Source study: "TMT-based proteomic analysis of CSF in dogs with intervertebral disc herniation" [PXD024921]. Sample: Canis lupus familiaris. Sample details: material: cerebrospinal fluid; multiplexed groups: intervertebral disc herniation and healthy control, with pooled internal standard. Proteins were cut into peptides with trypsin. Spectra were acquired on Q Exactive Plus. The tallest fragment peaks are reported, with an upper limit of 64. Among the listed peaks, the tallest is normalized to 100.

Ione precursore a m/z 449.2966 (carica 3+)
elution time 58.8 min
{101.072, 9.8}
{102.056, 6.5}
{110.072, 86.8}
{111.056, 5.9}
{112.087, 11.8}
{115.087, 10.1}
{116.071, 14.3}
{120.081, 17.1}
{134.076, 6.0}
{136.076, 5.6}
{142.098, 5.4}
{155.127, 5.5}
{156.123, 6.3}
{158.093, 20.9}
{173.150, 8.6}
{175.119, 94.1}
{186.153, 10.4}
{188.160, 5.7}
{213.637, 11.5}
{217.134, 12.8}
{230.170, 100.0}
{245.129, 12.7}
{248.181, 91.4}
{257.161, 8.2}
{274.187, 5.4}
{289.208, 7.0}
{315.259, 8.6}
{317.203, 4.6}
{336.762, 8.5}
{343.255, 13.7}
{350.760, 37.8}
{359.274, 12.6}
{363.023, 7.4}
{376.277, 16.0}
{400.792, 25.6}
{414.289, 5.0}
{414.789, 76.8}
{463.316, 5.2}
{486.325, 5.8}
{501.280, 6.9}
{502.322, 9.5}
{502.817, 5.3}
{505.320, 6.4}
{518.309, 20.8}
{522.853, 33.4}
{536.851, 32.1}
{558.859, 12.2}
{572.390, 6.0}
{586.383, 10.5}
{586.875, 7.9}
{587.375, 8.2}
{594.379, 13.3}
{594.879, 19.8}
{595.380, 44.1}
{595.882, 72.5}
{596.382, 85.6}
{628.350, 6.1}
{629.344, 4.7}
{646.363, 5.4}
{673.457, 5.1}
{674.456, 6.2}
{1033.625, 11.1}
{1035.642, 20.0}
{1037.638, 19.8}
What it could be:
* [+229.1629]-LK[+229.1629]QPFVR 0.99
Modified residues: a TMT 6/10/11-plex tag on the N-terminus and a TMT 6/10/11-plex tag on K2
Theoretical neutral mass: 1344.8647 Da
Source protein: Angiotensinogen (AGT, A0A8C0NFU3)
Fragment annotation:
{101.072, 9.8} <immonium Q>
{102.056, 6.5} <?>
{110.072, 86.8} <?>
{111.056, 5.9} <?>
{112.087, 11.8} <immonium R-NH3>
{115.087, 10.1} <?>
{116.071, 14.3} <?>
{120.081, 17.1} <immonium F>
{134.076, 6.0} <?>
{136.076, 5.6} <?>
{142.098, 5.4} <?>
{155.127, 5.5} <?>
{156.123, 6.3} <?>
{158.093, 20.9} <y1-NH3>
{173.150, 8.6} <?>
{175.119, 94.1} <y1>
{186.153, 10.4} <?>
{188.160, 5.7} <?>
{213.637, 11.5} <?>
{217.134, 12.8} <?>
{230.170, 100.0} <cleaved tag>
{245.129, 12.7} <?>
{248.181, 91.4} <?>
{257.161, 8.2} <y2-NH3>
{274.187, 5.4} <y2>
{289.208, 7.0} <?>
{315.259, 8.6} <a1>
{317.203, 4.6} <?>
{336.762, 8.5} <?>
{343.255, 13.7} <b1>
{350.760, 37.8} <b2++>
{359.274, 12.6} <?>
{363.023, 7.4} <?>
{376.277, 16.0} <?>
{400.792, 25.6} <?>
{414.289, 5.0} <?>
{414.789, 76.8} <b3++>
{463.316, 5.2} <b4++>
{486.325, 5.8} <?>
{501.280, 6.9} <y4-NH3>
{502.322, 9.5} <y6++>
{502.817, 5.3} <?>
{505.320, 6.4} <?>
{518.309, 20.8} <y4>
{522.853, 33.4} <?>
{536.851, 32.1} <b5++>
{558.859, 12.2} <?>
{572.390, 6.0} <?>
{586.383, 10.5} <b6++>
{586.875, 7.9} <?>
{587.375, 8.2} <?>
{594.379, 13.3} <?>
{594.879, 19.8} <?>
{595.380, 44.1} <?>
{595.882, 72.5} <?>
{596.382, 85.6} <?>
{628.350, 6.1} <?>
{629.344, 4.7} <y5-NH3>
{646.363, 5.4} <y5>
{673.457, 5.1} <?>
{674.456, 6.2} <?>
{1033.625, 11.1} <?>
{1035.642, 20.0} <?>
{1037.638, 19.8} <?>